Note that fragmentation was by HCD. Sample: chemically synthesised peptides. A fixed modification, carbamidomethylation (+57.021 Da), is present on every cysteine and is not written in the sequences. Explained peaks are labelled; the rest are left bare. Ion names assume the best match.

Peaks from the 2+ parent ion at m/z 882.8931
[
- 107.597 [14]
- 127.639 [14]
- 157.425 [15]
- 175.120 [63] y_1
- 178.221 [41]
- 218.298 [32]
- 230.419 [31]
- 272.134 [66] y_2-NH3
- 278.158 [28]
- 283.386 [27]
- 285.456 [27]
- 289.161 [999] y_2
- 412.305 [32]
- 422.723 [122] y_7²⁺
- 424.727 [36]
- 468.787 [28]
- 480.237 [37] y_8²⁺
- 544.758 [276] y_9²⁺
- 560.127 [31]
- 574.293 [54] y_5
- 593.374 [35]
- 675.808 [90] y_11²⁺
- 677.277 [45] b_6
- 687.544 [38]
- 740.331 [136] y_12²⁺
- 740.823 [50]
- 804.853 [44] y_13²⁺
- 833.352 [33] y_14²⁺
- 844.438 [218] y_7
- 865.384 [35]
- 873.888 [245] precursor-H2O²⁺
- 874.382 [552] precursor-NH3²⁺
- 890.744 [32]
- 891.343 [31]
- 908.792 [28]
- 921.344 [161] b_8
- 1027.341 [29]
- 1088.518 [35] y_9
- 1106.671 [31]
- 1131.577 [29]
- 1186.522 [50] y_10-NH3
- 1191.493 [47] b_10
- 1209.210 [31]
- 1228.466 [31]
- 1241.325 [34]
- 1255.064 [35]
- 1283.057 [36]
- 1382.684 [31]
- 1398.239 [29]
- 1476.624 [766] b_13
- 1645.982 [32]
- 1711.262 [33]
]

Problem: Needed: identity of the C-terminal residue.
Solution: R, that is, arginine.

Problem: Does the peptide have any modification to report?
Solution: None to report.

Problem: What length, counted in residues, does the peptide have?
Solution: Residues: 15.

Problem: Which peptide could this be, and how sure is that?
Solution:
1) VGEEFDEDNRGLDNR (high, 99%)

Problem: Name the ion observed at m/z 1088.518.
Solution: m/z: 1088.518 | Ion: y_9 | Description: the last 9 residues (EDNRGLDNR), charge 1+

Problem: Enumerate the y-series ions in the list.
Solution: y1, y2, y5, y7, y8, y9, y11, y12, y13 and y14.

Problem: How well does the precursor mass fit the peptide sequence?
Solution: Calculation gives m/z 882.8928, hence an error of +0.3 ppm.

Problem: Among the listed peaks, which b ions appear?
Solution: b6, b8, b10 and b13.